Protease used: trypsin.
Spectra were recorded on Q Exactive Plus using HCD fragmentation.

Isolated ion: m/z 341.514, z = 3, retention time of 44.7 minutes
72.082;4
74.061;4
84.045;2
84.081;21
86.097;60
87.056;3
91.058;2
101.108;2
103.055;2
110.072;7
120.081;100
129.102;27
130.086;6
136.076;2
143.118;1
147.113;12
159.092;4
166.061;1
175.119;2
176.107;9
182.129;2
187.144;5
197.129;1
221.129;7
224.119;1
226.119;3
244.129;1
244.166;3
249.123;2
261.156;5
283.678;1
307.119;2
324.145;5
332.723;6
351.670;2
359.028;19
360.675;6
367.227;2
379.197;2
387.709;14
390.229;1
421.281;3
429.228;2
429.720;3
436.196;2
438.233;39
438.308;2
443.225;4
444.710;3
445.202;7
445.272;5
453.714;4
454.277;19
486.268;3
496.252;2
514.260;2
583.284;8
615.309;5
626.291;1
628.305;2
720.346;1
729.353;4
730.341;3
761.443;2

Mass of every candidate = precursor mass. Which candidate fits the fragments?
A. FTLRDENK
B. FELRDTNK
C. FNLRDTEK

Choice A (FTLRDENK). Matched b and y ions: 6 for A, 4 for B and 3 for C.

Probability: 95%
Annotated peaks: 74.06 is y1 2+, 84.05 is imm E-H2O, 84.08 is imm K-NH3, 86.10 is imm L/I, 87.06 is imm N, 101.11 is imm K, 120.08 is imm F, 129.10 is y1-H2O, 130.09 is y1-NH3, 147.11 is y1, 221.13 is a2, 244.13 is y2-NH3, 249.12 is b2, 261.16 is y2, 379.20 is y6-NH3 2+, 387.71 is y6 2+, 429.23 is y7-H2O 2+, 429.72 is y7-NH3 2+, 438.23 is y7 2+, 486.27 is TLRD internal, 514.26 is LRDE internal